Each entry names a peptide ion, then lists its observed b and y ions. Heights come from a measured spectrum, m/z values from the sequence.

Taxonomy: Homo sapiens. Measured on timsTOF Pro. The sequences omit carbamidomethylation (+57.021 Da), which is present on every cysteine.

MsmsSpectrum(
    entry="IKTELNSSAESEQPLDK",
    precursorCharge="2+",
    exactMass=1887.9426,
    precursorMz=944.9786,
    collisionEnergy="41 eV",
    Mz=[945.45, 600.34, 472.28, 262.14, 585.36, 1647.77, 375.22, 1073.55, 699.40, 944.50, 1289.62, 786.44, 816.41, 1190.55, 873.47, 1016.49],
    relInt=[100, 69, 47, 46, 45, 41, 29, 29, 25, 25, 25, 24, 10, 9, 8, 8],
    annotation=["y8", "y5", "y4", "y2", "b5", "y15", "y3", "b10", "b6", "b9", "b12", "b7", "y7", "y11", "b8", "y9"]
)

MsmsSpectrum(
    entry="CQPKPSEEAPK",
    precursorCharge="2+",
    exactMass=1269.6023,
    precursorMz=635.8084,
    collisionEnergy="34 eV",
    Mz=[573.29, 444.25, 956.41, 244.17, 660.32, 289.10, 982.52, 757.37, 315.20, 1027.45, 386.15, 827.37],
    relInt=[100, 98, 91, 80, 78, 74, 63, 54, 44, 41, 19, 19],
    annotation=["y5", "y4", "b8", "y2", "y6", "b2", "y9", "y7", "y3", "b9", "b3", "b7"]
)

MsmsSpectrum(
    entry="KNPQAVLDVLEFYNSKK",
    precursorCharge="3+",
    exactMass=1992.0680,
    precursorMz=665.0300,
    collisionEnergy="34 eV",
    Mz=[786.41, 483.27, 638.36, 639.35, 915.46, 965.54, 514.77, 362.24, 476.28, 539.29, 458.23, 243.15, 763.42, 932.99, 468.26, 1028.54, 1127.61, 875.97, 751.45, 866.47, 275.21, 1207.67, 1355.72, 1242.64, 393.71],
    relInt=[100, 72, 71, 46, 46, 46, 44, 42, 42, 39, 39, 37, 31, 31, 26, 24, 20, 19, 16, 15, 14, 10, 9, 8, 7],
    annotation=["y6", "b9^2", "b6", "y5", "y7", "b9", "y8^2", "y3", "y4", "b5", "y7^2", "b2", "y13^2", "y16^2", "b4", "y8", "y9", "y15^2", "b7", "b8", "y2", "b11", "y11", "y10", "y6^2"]
)

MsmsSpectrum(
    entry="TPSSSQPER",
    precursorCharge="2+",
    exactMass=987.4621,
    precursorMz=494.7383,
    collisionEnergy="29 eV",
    Mz=[790.37, 401.21, 616.30, 529.27, 814.36, 887.42, 703.34, 304.16, 373.17, 685.32],
    relInt=[100, 63, 51, 50, 46, 43, 36, 35, 13, 6],
    annotation=["y7", "y3", "y5", "y4", "b8", "y8", "y6", "y2", "b4", "b7"]
)

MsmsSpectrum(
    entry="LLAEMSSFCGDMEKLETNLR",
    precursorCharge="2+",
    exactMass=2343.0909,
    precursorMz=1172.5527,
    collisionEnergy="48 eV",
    Mz=[503.29, 745.42, 873.52, 558.30, 632.34, 879.43, 1211.51, 1039.46],
    relInt=[100, 85, 85, 72, 72, 42, 22, 17],
    annotation=["y4", "y6", "y7", "b5", "y5", "b8", "b11", "b9"]
)

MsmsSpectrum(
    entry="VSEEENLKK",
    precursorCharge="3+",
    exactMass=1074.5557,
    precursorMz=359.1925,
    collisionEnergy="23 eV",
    Mz=[631.38, 275.21, 502.33, 388.29, 760.42],
    relInt=[100, 97, 52, 49, 29],
    annotation=["y5", "y2", "y4", "y3", "y6"]
)